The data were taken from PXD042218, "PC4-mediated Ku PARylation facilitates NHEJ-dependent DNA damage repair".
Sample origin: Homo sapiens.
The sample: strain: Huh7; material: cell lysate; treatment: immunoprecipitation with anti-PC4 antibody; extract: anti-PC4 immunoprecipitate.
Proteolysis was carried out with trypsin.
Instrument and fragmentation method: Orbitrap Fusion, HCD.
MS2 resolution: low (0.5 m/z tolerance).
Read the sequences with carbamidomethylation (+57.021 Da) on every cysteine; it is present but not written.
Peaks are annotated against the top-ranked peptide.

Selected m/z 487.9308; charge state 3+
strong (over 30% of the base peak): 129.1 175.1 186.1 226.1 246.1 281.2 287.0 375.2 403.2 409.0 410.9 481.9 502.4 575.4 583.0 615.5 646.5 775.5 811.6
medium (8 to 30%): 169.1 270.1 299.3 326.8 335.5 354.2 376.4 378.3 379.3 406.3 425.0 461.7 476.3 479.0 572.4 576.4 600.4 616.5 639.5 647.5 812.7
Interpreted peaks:
m/z 175.1: y1
m/z 246.1: y2
m/z 375.2: y3
m/z 575.4: y5
m/z 646.5: y6
m/z 775.5: y7
m/z 409.0: b7²⁺
m/z 406.3: b11³⁺
m/z 379.3: y7-H2O²⁺
m/z 335.5: b6-H2O²⁺
m/z 481.9: p-H2O³⁺
m/z 576.4: y5+i
m/z 647.5: y6+i
Ranking: {"FRGKPTEASIEAR": "99%"}
Formula: C63H104N20O20
Source protein: Protein SDA1 homolog (SDAD1, Q9NVU7)
Residues: 451-463
Species: Homo sapiens
Precursor neutral mass: 1460.771 Da